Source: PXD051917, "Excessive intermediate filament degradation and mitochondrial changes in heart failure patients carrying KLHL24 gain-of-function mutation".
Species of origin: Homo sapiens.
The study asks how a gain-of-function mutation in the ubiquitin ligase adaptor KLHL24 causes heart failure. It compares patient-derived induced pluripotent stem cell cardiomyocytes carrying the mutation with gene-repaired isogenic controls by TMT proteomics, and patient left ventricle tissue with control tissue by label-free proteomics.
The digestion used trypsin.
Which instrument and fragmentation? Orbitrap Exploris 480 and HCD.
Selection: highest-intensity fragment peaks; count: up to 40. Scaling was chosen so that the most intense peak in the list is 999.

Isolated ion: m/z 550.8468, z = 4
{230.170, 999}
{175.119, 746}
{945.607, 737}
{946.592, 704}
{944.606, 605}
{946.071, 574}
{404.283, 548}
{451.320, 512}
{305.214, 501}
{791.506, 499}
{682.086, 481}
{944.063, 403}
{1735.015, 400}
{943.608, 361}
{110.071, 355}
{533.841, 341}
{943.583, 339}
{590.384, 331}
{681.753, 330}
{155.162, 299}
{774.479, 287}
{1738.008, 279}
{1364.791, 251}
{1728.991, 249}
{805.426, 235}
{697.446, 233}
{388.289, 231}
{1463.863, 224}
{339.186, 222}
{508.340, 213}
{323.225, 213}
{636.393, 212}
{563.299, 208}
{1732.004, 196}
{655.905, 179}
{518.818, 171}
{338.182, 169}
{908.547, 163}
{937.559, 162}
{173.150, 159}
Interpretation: (tmtpro)-K(tmtpro)VETLMVPSK(tmtpro)R
Confidence: 0.99
Other candidates: nothing close
Modifications: a TMTpro tag on the N-terminus, a TMTpro tag on K1 and a TMTpro tag on K10; Calculated monoisotopic mass: 2199.3595 Da; Error: -0.6 ppm; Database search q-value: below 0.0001; Taxon: Homo sapiens; Order not shown by the fragments: E3-T4, P8-K10
Annotation:
| m/z | ion |
|---|---|
| 175.119 | y1 |
| 305.214 | intact tag |
| 791.506 | y4 |
| 533.841 | b4^2+ |
| 590.384 | b5^2+ |
| 774.479 | y4-NH3 |
| 1364.791 | y9 |
| 1463.863 | y10 |
| 655.905 | b6^2+ |